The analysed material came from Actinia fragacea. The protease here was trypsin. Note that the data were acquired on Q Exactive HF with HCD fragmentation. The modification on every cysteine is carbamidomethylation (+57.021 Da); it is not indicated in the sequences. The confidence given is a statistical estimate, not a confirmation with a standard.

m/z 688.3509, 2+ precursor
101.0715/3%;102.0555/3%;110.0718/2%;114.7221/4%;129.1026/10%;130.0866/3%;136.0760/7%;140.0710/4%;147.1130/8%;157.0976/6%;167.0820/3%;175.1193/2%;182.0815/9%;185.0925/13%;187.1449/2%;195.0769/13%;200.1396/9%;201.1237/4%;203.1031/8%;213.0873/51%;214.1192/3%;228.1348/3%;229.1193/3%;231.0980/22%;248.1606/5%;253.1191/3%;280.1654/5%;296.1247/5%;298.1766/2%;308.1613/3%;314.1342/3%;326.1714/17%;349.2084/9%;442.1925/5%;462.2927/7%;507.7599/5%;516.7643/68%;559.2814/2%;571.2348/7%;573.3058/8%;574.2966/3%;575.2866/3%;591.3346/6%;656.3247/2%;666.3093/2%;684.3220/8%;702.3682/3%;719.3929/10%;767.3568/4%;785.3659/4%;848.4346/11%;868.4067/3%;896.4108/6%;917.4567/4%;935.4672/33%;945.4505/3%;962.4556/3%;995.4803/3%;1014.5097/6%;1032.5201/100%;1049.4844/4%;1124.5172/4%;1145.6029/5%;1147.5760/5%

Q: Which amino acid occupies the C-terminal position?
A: Lysine, written K.

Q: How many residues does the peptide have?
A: Peptide length = 12 residues.

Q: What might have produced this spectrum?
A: {"ETLPSEQELTTK": 0.99}

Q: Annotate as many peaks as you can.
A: 147.1130 (y1 +K), 248.1606 (y2 +T), 349.2084 (y3 +T), 462.2927 (y4 +L), 591.3346 (y5 +E), 719.3929 (y6 +Q), 848.4346 (y7 +E), 935.4672 (y8 +S), 1032.5201 (y9 +P), 516.7643 (y9^2+), 1145.6029 (y10 +L), 573.3058 (y10^2+), 231.0980 (b2 +ET), 785.3659 (b7), 129.1026 (y1-18), 130.0866 (y1-17), 702.3682 (y6-17), 917.4567 (y8-18), 1014.5097 (y9-18), 507.7599 (y9-18^2+), 213.0873 (b2-18), 326.1714 (b3-18), 767.3568 (b7-18), 102.0555 (a1), 203.1031 (a2), 157.0976 (internal PS-28), 167.0820 (internal PS-18), 185.0925 (internal PS), 280.1654 (internal LPS-18), 296.1247 (internal PSE-18), 298.1766 (internal LPS), 314.1342 (internal PSE), 442.1925 (internal PSEQ), 571.2348 (internal PSEQE), 684.3220 (internal PSEQEL), 101.0715 (Q immonium)